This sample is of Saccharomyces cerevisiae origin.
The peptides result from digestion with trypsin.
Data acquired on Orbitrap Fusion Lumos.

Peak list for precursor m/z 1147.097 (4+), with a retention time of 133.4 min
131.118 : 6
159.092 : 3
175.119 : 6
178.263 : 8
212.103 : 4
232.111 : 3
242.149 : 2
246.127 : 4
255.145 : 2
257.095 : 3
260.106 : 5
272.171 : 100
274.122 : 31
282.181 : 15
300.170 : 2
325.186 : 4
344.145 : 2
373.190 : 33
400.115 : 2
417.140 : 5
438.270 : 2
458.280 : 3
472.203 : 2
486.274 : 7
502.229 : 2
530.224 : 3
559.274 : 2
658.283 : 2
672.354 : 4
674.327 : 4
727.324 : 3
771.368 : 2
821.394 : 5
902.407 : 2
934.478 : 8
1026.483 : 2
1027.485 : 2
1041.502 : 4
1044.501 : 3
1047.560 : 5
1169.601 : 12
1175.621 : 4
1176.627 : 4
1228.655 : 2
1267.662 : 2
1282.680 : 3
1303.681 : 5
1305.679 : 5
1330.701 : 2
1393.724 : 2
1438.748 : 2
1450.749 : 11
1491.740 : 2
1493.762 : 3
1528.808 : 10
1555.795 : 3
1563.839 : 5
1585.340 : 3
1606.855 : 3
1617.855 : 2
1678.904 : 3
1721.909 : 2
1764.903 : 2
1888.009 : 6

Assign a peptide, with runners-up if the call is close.
1) LC[Carbamidomethyl]VLWDDLQSSVIPEVDREAMLKPNIIFQQLLFWTDPR [0.99]

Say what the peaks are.
175.12  y1+
272.17  y2+
674.33  y5+
821.39  y6+
934.48  y7+
1047.56  y8+
1175.62  y9+
1303.68  y10+
1450.75  y11+
1563.84  y12+
1888.01  y15+
1528.81  y25++
1585.34  y26++
1721.91  y29++
1228.66  y31+++
274.12  b2+
373.19  b3+
486.27  b4+
672.35  b5+
902.41  b7+
1438.75  b36+++
255.15  y2-NH3+
246.13  a2+
458.28  a4+
212.10  internal PN
232.11  internal C[Carbamidomethyl]V-CO
242.15  internal LQ
260.11  internal C[Carbamidomethyl]V
300.17  internal LW
325.19  internal PNI
344.15  internal DDL
417.14  internal WDD
438.27  internal PNII
472.20  internal DDLQ
530.22  internal LWDD
559.27  internal C[Carbamidomethyl]VLW
159.09  Imm-W
1176.63  y9+ 13C

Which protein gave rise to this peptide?
Condensin complex subunit 3 (YCG1, Q06680), residues 776 to 813.